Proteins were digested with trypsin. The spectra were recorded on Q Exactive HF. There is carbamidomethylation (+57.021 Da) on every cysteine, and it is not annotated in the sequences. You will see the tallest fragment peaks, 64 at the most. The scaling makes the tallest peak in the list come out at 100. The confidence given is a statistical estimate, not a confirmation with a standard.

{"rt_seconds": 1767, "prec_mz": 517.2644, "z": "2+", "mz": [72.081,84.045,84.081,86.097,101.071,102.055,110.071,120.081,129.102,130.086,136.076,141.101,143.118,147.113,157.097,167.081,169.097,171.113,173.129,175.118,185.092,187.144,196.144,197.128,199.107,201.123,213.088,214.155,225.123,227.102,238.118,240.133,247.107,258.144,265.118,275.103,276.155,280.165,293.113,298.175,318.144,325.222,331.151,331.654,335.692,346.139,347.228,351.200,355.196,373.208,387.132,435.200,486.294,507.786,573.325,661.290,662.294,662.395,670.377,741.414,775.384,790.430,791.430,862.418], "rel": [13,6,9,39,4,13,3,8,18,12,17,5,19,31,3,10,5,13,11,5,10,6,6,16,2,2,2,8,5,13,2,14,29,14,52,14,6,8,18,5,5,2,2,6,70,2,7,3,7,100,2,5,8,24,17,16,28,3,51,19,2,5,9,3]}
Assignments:
y1 147.113
y2 276.155
y3 373.208
y4 486.294
y5 573.325
y6 670.377
y6 2+ 335.692
y7 741.414
b2 293.113
y1-H2O 129.102
y1-NH3 130.086
y2-H2O 258.144
y3-H2O 355.196
b2-H2O 275.103
b3-H2O 346.139
a1 102.055
a2 265.118
int AP-CO 141.101
int PS-CO 157.097
int PS-H2O 167.081
int AP 169.097
int SI-CO 173.129
int PS 185.092
int PE-CO 199.107
int SI 201.123
int PE 227.102
int PSI-H2O 280.165
int PSI 298.175
E-H2O immonium 84.045
K-NH3 immonium 84.081
L/I immonium 86.097
Y immonium 136.076
Best hit: EYAPSIPEK, 0.99
Calculated mass: 1032.5128 Da
Error: +1.4 ppm
Intensity explained: 69%
Bonds covered: 7 of 8
Measured neutral mass: 1032.514 Da